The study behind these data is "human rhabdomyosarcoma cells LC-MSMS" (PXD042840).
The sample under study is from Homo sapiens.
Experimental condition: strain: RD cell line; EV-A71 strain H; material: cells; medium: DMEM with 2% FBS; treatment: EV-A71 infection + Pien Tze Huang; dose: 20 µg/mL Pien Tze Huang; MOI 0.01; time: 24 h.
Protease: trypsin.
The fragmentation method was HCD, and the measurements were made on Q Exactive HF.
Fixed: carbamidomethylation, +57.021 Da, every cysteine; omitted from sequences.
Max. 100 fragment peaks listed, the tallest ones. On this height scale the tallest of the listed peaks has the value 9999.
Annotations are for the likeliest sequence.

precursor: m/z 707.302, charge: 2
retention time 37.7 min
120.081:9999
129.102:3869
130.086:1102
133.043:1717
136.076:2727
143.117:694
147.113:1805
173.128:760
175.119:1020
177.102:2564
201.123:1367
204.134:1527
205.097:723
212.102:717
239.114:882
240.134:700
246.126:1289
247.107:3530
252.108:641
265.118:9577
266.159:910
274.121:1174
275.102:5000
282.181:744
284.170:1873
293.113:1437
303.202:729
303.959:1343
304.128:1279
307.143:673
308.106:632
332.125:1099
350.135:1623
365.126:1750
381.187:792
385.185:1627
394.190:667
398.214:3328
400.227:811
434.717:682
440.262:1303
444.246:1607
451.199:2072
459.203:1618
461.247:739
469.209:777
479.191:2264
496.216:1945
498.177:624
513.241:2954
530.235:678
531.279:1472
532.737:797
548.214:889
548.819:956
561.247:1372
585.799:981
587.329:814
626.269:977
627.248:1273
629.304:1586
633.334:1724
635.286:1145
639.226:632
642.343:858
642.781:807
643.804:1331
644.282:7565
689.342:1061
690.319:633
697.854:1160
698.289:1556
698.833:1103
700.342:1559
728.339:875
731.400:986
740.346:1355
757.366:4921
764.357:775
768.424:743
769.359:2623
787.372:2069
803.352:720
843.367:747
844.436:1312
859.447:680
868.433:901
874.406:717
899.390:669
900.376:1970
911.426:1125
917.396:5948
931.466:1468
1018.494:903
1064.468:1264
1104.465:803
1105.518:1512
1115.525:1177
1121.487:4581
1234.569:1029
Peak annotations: 147.113: y1 +K; 284.170: y2 +H; 398.214: y3 +N; 513.241: y4 +D; 644.282: y5 +M; 757.366: y6 +I; 917.396: y7 +C; 459.203: y7++; 1064.468: y8 +F; 532.737: y8++; 1121.487: y9 +G; 561.247: y9++; 642.781: y10++ +Y; 293.113: b2 +EY; 350.135: b3 +G; 129.102: y1-H2O; 130.086: y1-NH3; 266.159: y2-H2O; 381.187: y3-NH3; 496.216: y4-NH3; 626.269: y5-H2O; 740.346: y6-NH3; 899.390: y7-H2O; 900.376: y7-NH3; 1104.465: y9-NH3; 275.102: b2-H2O; 332.125: b3-H2O; 479.191: b4-H2O; 639.226: b5-H2O; 265.118: a2; 698.289: prec-H2O++; 177.102: int(GF-CO); 205.097: int(GF); 246.126: int(CI-CO); 252.108: int(NH); 274.121: int(CI); 308.106: int(FC); 365.126: int(GFC); 498.177: int(MDNH); 120.081: immonium F; 133.043: immonium C(cam); 136.076: immonium Y
ID: EYGFCIMDNHK (confidence 0.99)
PTMs: only the fixed ones; Chemical formula: C61H88N16O19S2; Theoretical neutral mass: 1412.5853 Da; Share of listed intensity explained: 60%; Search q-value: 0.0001; Source protein: DNA topoisomerase 1 (TOP1, P11387); Residues: 337-347; Residues whose order the peaks leave open: none
Probable second peptide in the scan: HTFSGVASVESSSGEAFHVGK (3+), giving 204.134: y2; 239.114: b2; 303.202: y3; 440.262: y4; 530.235: b5; 587.329: y5; 629.304: b6; 700.342: b7; 787.372: b8; 844.436: y8; 931.466: y9; 1018.494: y10; 1234.569: y12